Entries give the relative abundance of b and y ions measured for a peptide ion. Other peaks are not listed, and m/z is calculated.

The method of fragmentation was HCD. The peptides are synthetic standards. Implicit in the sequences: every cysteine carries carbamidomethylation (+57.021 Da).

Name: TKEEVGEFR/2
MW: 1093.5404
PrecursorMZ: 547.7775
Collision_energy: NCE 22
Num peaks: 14
175.119 3 y1+
230.150 50 b2+
322.187 8 y2+
359.193 15 b3+
488.235 12 b4+
497.254 13 y8++
508.251 32 y4+
587.304 16 b5+
607.320 20 y5+
644.325 2 b6+
736.362 25 y6+
773.368 4 b7+
865.405 100 y7+
920.436 2 b8+

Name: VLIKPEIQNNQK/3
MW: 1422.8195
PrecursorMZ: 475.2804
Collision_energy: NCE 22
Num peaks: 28
147.113 1 y1+
213.160 30 b2+
252.132 1 y4++
275.171 1 y2+
316.162 2 y5++
326.244 1 b3+
340.721 1 b6++
372.704 1 y6++
389.214 1 y3+
397.263 1 b7++
454.339 1 b4+
461.292 1 b8++
485.751 15 y8++
503.257 6 y4+
518.313 1 b9++
549.799 13 y9++
575.335 1 b10++
606.341 100 y10++
631.316 5 y5+
639.364 1 b11++
662.883 33 y11++
680.434 4 b6+
744.400 1 y6+
793.518 1 b7+
873.442 1 y7+
921.577 1 b8+
970.495 13 y8+
1098.590 1 y9+

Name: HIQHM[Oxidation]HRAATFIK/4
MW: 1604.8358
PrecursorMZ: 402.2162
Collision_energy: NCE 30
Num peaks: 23
147.113 100 y1+
251.150 56 b2+
258.638 39 b4++
260.197 18 y2+
315.187 4 y8+++
319.493 6 b7+++
332.155 5 b5++
364.199 6 y9+++
366.851 5 b9+++
379.209 55 b3+
400.533 36 b10+++
403.748 5 y7++
407.265 7 y3+
472.277 50 y8++
478.735 6 b7++
490.266 12 y12+++
508.313 4 y4+
516.268 28 b4+
545.795 22 y9++
549.772 35 b9++
600.296 89 b10++
614.324 6 y10++
673.830 43 b11++

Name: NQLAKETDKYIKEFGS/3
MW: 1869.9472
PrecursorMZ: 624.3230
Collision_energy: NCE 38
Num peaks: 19
106.050 35 y1+
163.071 26 y2+
243.109 100 b2+
310.140 15 y3+
356.193 29 b3+
427.230 5 b4+
439.182 6 y4+
567.277 59 y5+
658.822 6 y11++
680.361 30 y6+
684.367 6 b6+
722.870 14 y12++
758.388 12 y13++
814.930 7 y14++
843.425 15 y7+
971.520 11 y8+
1086.547 5 y9+
1187.594 6 y10+
1316.637 6 y11+

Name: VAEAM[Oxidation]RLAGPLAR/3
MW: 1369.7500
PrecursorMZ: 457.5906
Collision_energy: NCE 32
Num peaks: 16
171.113 28 b2+
175.119 16 y1+
228.650 3 y4++
246.156 2 y2+
300.155 2 b3+
359.240 3 y3+
427.272 6 y8++
456.293 7 y4+
458.239 9 b9++
500.790 5 y9++
513.314 20 y5+
536.308 31 y10++
584.352 17 y6+
600.830 78 y11++
636.348 100 y12++
697.436 10 y7+

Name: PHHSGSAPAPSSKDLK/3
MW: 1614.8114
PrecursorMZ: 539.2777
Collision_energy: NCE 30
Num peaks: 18
147.113 15 y1+
235.119 35 b2+
260.197 43 y2+
337.654 29 b7++
372.178 9 b3+
386.180 42 b8++
387.721 83 y7++
421.699 21 b9++
471.766 40 y9++
622.828 10 y13++
674.300 70 b7+
677.383 12 y6+
678.818 16 b14++
691.357 22 y14++
774.436 100 y7+
842.390 29 b9+
845.473 19 y8+
942.525 14 y9+

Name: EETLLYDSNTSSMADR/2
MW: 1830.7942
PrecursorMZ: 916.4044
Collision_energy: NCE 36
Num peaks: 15
175.119 57 y1+
259.092 30 b2+
360.140 37 b3+
361.183 8 y3+
473.224 6 b4+
492.223 5 y4+
579.255 7 y5+
666.288 13 y6+
767.335 14 y7+
881.378 13 y8+
968.410 81 y9+
1083.437 58 y10+
1246.500 100 y11+
1359.584 44 y12+
1472.669 6 y13+

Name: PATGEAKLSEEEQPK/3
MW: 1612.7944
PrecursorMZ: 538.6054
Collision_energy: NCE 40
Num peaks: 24
147.113 25 y1+
169.097 54 b2+
244.166 100 y2+
270.145 22 b3+
327.166 7 b4+
328.174 2 b7++
372.224 8 y3+
384.716 3 b8++
456.209 13 b5+
501.267 11 y4+
527.246 12 b6+
544.285 15 y9++
557.275 3 b11++
579.804 6 y10++
630.309 16 y5+
655.341 6 b7+
672.836 7 y12++
723.360 17 y13++
758.878 11 y14++
759.352 21 y6+
846.384 55 y7+
959.468 31 y8+
1087.563 8 y9+
1158.600 7 y10+